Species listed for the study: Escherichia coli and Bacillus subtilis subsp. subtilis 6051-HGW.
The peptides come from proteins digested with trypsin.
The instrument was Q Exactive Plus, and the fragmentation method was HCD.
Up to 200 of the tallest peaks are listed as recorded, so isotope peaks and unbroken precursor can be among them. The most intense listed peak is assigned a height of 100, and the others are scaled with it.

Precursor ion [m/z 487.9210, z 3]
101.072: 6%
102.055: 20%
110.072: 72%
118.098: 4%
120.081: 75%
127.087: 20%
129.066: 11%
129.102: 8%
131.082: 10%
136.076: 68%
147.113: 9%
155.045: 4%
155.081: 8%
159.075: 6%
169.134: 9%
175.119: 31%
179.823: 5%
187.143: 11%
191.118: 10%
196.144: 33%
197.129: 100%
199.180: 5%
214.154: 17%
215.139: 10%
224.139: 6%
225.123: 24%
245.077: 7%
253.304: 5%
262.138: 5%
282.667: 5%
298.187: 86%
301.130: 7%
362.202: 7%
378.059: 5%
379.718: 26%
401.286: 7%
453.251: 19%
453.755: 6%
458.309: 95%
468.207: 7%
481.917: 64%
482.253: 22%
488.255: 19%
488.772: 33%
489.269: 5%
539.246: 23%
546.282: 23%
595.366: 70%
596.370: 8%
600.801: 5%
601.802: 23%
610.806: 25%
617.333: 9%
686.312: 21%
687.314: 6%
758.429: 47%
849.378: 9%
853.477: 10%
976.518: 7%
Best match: QLEDAFYHGLLR
Posterior probability: 99%
Mods: none | Theoretical neutral mass: 1460.7412 Da | Mass error: -0.0 ppm | Matched intensity: 71% | Neutral mass: 1460.741 Da | Order not shown by the fragments: Q1-L2, D4-A5
Ions assigned: 458.309 y4, 298.187 y5²⁺, 120.081 immonium F, 110.072 immonium H, 595.366 y5, 136.076 immonium Y, 481.917 precursor-H2O³⁺, 758.429 y6, 175.119 y1, 379.718 y6²⁺, 610.806 y10²⁺, 225.123 b2-NH3, 539.246 b5-H2O, 601.802 y10-H2O²⁺, 546.282 y9²⁺, 482.253 precursor-H2O³⁺ 13C, 686.312 b6-H2O, 102.055 immonium E, 453.251 y7²⁺, 214.154 a2, 849.378 b7-H2O, 596.370 y5 13C, 401.286 y3, 245.077 int(ED), 301.130 int(YH), 468.207 b4-H2O, 224.139 b2-H2O, 101.072 a1, 687.314 b6-H2O 13C, 453.755 y7²⁺ 13C